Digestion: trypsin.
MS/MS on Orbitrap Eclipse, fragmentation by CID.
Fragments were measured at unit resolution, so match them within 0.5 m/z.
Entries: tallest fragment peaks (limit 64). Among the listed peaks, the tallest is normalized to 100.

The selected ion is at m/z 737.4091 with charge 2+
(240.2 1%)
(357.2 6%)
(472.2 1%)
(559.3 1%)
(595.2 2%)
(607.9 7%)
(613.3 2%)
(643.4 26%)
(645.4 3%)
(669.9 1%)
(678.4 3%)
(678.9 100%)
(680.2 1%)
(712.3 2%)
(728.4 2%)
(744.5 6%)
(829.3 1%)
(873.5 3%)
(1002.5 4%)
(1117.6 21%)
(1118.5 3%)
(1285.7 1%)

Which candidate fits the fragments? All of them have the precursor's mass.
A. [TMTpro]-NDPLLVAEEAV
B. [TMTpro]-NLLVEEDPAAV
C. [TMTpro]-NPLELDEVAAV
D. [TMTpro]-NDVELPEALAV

Candidate B: [TMTpro]-NLLVEEDPAAV. b and y ion matches: 2 for A, 9 for B, 1 for C and 2 for D.

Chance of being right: 0.99
Fragment annotation:
357.2 y(4)
472.2 y(5)
645.4 b(3)
744.5 b(4)
873.5 b(5)
1002.5 b(6)
1117.6 b(7)
1285.7 b(9)
643.4 b(9)++
712.3 y(7)-H2O
1118.5 b(7) 13C